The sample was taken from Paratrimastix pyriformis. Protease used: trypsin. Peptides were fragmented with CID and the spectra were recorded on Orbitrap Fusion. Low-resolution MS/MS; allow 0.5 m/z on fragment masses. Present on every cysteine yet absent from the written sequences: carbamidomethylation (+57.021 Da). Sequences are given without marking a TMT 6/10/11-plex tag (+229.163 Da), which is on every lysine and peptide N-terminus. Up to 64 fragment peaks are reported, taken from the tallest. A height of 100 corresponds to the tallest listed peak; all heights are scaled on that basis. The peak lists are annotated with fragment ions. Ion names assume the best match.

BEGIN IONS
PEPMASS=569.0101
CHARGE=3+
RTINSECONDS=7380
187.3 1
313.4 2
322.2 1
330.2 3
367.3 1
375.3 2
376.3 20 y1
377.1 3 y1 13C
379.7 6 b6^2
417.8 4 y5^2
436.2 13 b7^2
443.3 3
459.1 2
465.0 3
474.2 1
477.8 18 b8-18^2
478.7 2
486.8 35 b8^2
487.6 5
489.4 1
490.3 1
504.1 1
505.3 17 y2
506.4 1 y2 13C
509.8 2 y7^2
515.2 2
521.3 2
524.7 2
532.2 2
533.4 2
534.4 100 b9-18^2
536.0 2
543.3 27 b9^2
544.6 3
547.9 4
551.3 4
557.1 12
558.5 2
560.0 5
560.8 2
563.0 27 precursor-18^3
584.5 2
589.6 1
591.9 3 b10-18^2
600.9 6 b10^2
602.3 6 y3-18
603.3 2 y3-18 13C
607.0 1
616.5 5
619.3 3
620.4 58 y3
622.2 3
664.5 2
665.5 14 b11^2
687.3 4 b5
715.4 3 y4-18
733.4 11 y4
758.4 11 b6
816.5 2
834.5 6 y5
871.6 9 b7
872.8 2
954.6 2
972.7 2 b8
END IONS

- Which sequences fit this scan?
  1. SSIVAALTLDEK (firm)